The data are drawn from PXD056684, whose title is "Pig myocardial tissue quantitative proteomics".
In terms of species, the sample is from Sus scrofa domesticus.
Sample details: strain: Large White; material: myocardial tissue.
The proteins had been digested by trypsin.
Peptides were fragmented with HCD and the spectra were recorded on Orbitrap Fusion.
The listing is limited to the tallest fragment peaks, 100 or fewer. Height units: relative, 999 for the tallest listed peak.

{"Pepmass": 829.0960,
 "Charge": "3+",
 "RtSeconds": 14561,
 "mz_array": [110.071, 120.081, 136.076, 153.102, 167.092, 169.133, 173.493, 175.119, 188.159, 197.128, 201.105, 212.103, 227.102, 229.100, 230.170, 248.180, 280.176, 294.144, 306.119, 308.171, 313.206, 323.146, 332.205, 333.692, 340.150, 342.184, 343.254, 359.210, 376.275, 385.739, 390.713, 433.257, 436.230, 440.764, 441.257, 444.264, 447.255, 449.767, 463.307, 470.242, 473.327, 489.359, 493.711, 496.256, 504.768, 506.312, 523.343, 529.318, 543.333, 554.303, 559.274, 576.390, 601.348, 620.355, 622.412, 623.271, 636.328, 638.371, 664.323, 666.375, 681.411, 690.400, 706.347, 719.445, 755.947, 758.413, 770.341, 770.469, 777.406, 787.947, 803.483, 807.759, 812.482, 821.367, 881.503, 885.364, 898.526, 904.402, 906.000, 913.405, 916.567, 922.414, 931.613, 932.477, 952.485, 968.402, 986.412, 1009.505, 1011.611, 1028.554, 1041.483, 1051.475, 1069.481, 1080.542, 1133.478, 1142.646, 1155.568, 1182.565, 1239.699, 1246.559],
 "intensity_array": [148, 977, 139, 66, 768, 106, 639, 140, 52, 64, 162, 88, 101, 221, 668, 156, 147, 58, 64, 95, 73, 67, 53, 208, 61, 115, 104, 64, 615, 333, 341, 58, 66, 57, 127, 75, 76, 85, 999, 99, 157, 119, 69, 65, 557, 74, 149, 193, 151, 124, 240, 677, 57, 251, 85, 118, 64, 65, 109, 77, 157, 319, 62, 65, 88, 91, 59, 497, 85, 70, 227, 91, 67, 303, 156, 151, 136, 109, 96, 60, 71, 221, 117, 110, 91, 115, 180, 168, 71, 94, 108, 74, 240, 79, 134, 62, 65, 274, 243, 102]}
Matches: {"[TMT6plex]-M[Oxidation]MDFDTFLPMLQH[Carbamidomethyl]ISK[TMT6plex]": "40%", "[TMT6plex]-MM[Oxidation]DFDTFLPMLQH[Carbamidomethyl]ISK[TMT6plex]": "30%"}
Fragment matches, taking the likeliest candidate: 376.28 (y1), 463.31 (y2), 576.39 (y3), 770.47 (y4), 385.74 (y4++), 898.53 (y5), 449.77 (y5++), 1011.61 (y6), 506.31 (y6++), 1142.65 (y7), 1239.70 (y8), 620.36 (y8++), 623.27 (b3), 770.34 (b4), 885.36 (b5), 986.41 (b6), 1133.48 (b7), 1246.56 (b8), 881.50 (y5-NH3), 440.76 (y5-H2O++), 441.26 (y5-NH3++), 559.27 (b3-CH4SO), 821.37 (b5-CH4SO), 922.41 (b6-CH4SO), 968.40 (b6-H2O), 1069.48 (b7-CH4SO), 1182.57 (b8-CH4SO), 807.76 (p-CH4SO+++), 342.18 (internal LPM), 436.23 (internal LQH[Carbamidomethyl]), 470.24 (internal PMLQ), 664.32 (internal PMLQH[Carbamidomethyl]), 777.41 (internal PMLQH[Carbamidomethyl]I), 110.07 (immonium H), 120.08 (immonium F), 230.17 (intact tag)